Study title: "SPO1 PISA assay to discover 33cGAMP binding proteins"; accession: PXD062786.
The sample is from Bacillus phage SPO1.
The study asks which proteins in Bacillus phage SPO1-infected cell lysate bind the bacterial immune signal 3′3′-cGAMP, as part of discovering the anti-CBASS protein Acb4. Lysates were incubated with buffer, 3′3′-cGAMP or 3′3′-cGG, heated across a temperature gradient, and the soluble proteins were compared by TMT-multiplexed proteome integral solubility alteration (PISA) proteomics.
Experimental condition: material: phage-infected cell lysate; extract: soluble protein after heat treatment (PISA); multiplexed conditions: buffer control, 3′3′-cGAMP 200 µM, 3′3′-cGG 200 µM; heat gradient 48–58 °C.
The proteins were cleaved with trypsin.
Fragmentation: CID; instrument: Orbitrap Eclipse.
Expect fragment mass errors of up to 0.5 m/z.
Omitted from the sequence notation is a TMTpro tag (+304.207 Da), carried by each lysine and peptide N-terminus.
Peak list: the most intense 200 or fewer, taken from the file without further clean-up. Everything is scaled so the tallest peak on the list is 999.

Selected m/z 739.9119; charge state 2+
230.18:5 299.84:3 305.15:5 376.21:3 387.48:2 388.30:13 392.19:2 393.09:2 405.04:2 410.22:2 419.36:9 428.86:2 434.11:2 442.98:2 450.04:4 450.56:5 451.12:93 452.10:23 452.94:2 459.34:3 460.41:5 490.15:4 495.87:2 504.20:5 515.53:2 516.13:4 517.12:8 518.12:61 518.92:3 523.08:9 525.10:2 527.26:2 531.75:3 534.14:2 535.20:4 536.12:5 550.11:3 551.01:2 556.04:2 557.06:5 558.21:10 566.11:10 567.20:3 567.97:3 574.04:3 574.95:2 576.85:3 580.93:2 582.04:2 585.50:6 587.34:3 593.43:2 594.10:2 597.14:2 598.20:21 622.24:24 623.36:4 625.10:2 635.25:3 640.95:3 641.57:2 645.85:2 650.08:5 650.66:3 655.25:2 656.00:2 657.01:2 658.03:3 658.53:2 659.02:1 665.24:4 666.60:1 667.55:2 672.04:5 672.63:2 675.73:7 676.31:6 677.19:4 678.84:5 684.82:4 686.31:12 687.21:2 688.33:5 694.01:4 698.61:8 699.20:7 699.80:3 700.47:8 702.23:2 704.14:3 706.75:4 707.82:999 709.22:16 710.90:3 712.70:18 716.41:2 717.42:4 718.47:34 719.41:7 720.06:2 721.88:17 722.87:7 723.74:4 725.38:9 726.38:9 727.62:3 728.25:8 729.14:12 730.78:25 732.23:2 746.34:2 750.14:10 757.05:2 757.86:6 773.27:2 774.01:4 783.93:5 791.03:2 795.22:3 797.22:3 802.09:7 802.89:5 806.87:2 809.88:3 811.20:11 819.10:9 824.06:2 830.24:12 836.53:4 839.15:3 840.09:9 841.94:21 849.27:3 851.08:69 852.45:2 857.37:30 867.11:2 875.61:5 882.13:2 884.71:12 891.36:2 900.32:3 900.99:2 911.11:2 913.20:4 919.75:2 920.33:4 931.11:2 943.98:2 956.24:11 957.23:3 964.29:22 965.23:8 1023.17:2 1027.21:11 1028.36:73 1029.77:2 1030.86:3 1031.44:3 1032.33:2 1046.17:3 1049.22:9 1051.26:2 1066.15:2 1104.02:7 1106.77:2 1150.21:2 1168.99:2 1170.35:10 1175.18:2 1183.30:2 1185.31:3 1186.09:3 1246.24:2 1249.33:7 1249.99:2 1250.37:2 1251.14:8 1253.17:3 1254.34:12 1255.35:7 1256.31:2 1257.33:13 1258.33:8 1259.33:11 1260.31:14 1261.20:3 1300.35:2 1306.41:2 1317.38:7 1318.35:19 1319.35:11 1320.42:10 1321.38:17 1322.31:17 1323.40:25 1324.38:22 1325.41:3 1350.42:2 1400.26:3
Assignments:
- y1 +K, 451.12
- y4 +QYD, 857.37
- b1 +M[Oxidation], 452.10
- b3 +AV, 622.24
- b6 +QYD, 1028.36
- precursor-H2O++, 730.78
- b1 isotope, 452.94
- b3 isotope, 623.36
Ranking:
1. M[Oxidation]AVQYDK	85%
Modified residues: oxidation on M1
Elemental formula: C53[13C]14H109N11[15N]4O19S
Precursor mass error: -0.2 ppm
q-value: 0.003
Species: Bacillus phage
Specificity: one end was not made by the enzyme
Order taken from the database: A2-V3, Q4-D6